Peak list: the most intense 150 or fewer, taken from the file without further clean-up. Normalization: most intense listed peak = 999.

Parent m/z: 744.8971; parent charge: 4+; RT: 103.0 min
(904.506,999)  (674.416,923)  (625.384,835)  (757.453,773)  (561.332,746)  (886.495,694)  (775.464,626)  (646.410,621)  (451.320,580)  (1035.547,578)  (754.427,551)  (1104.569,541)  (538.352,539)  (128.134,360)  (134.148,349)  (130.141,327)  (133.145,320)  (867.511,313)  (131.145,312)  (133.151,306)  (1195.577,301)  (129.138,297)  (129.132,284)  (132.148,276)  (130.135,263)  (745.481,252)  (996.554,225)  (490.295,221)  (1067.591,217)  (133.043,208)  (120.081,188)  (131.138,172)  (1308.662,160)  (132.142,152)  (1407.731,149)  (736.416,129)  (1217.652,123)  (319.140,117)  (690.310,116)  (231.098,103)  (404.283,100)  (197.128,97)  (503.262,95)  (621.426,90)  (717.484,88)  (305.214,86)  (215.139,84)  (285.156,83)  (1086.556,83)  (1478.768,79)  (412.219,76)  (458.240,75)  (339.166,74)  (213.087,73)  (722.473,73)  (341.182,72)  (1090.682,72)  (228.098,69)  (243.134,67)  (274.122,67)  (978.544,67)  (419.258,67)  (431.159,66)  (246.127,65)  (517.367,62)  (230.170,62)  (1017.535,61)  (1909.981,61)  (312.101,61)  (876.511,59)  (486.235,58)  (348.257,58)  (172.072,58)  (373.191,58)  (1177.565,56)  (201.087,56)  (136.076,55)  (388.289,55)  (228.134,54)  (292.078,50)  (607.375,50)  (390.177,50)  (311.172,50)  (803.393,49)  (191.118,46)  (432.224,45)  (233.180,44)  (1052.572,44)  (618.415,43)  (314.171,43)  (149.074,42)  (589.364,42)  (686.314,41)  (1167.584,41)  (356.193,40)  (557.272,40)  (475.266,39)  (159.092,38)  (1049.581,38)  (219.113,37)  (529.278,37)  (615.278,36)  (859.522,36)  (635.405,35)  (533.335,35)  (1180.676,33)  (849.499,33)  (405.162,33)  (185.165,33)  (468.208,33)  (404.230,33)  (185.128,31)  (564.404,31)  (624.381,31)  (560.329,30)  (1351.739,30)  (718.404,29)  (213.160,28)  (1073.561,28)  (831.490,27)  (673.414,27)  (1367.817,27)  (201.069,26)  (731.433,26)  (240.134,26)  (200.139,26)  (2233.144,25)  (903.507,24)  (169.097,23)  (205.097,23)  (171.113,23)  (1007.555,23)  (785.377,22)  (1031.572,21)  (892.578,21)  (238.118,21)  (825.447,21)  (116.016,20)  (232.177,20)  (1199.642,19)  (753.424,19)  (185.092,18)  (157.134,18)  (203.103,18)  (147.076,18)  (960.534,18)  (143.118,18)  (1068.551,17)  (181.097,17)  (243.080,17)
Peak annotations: 120.081 is imm(F), 128.134 is reporter, 129.132 is reporter, 129.138 is reporter, 130.135 is reporter, 130.141 is reporter, 131.138 is reporter, 131.145 is reporter, 132.142 is reporter, 132.148 is reporter, 133.043 is imm(C(cam)), 133.145 is reporter, 133.151 is reporter, 134.148 is reporter, 143.118 is VA-CO internal, 157.134 is AL-CO internal, 171.113 is VA internal, 172.072 is GN internal, 185.128 is AL internal, 185.165 is LV-CO internal, 191.118 is AF-CO internal, 197.128 is LT-H2O internal, 200.139 is NL-CO internal, 201.087 is AE internal, 203.103 is TE-CO internal, 205.097 is FG internal, 213.087 is TE-H2O internal, 213.160 is LV internal, 215.139 is LT internal, 219.113 is AF internal, 228.134 is NL internal, 231.098 is TE internal, 243.134 is EL internal, 246.127 is C(cam)L-CO internal, 274.122 is C(cam)L internal, 285.156 is GNL internal, 292.078 is MC(cam) internal, 305.214 is intact tag, 314.171 is LAE internal, 319.140 is FGN internal, 356.193 is GNLA internal, 373.191 is C(cam)LV internal, 390.177 is AFGN internal, 405.162 is MC(cam)L internal, 419.258 is b1, 432.224 is FGNL internal, 451.320 is y1, 490.295 is b2, 533.335 is a3, 538.352 is y2, 561.332 is b3, 607.375 is y3-H2O, 625.384 is y3, 674.416 is b4, 736.416 is y4-H2O, 754.427 is y4, 757.453 is b5-H2O, 775.464 is b5, 849.499 is y5-H2O, 867.511 is y5, 876.511 is a6, 886.495 is b6-H2O, 904.506 is b6, 978.544 is y6-H2O, 996.554 is y6, 1007.555 is a7, 1017.535 is b7-H2O, 1035.547 is b7, 1049.581 is y7-H2O, 1067.591 is y7, 1167.584 is a8, 1177.565 is b8-H2O, 1180.676 is y8, 1195.577 is b8, 1308.662 is b9, 1351.739 is y10, 1407.731 is b10, 1478.768 is b11, 1909.981 is b15
Best match: (tmtpro)-NAALTEMC(cam)LVAFGNLAELESSK(tmtpro) [confident, 99%]
Mods: a TMTpro tag on the N-terminus, carbamidomethylation on C8 and a TMTpro tag on K22
Chemical formula: C117[13C]14H216N28[15N]4O41S2
Calculated monoisotopic mass: 2975.5593 Da
Precursor mass error: -0.0 ppm
Matched intensity: 78%
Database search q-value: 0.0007
From protein: Rap1 GTPase-GDP dissociation stimulator 1 (Rap1gds1, A0A0G2K1D2)
Protein's organism: Rattus norvegicus
Precursor neutral mass: 2975.559 Da

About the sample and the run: The sample is from Rattus norvegicus. Recorded for this sample: material: hippocampus; time: aged (70 weeks old at start); tmt mix: ethanol gavage and water gavage rats; fraction: 7. Proteolysis: trypsin. Acquired on Q Exactive HF.